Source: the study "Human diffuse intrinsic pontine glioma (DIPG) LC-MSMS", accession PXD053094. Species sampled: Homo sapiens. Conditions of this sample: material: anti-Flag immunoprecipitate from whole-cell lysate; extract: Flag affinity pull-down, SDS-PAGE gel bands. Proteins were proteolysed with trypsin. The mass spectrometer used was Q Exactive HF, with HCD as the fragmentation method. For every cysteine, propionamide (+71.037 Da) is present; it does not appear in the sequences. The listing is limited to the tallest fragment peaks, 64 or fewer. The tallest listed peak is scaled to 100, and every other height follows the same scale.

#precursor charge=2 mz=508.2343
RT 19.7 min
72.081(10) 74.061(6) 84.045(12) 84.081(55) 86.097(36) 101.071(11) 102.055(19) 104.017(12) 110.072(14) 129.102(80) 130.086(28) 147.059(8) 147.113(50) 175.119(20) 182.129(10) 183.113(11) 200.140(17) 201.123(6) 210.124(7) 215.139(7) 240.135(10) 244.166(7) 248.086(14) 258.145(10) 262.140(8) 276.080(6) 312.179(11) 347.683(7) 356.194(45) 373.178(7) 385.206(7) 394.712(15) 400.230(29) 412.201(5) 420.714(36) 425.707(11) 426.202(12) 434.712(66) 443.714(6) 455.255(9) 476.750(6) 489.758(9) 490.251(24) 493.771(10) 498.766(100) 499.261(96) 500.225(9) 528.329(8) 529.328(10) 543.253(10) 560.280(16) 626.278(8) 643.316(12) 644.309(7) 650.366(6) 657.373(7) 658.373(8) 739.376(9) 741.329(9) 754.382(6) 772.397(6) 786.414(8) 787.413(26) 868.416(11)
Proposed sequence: CSNHLQDK
Confidence in the match: high
Formula: C40H66N14O15S; Mass error: -1.2 ppm; Explained intensity: 28%; Bonds covered: 4 of 7; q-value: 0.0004; Protein match: SAP30-binding protein (SAP30BP, Q9UHR5); Organism: Homo sapiens; Neutral mass: 1014.454 Da
Fragment ions: 129.102 = y1-H2O | 84.081 = imm. K-NH3 | 147.113 = y1 | 86.097 = imm. L/I | 130.086 = y1-NH3 | 110.072 = imm. H | 84.045 = imm. Q-NH3 | 101.071 = imm. Q | 626.278 = b5 | 262.140 = y2 | 147.059 = a1 | 373.178 = y3-NH3 | 754.382 = y6 | 412.201 = y7-H2O^2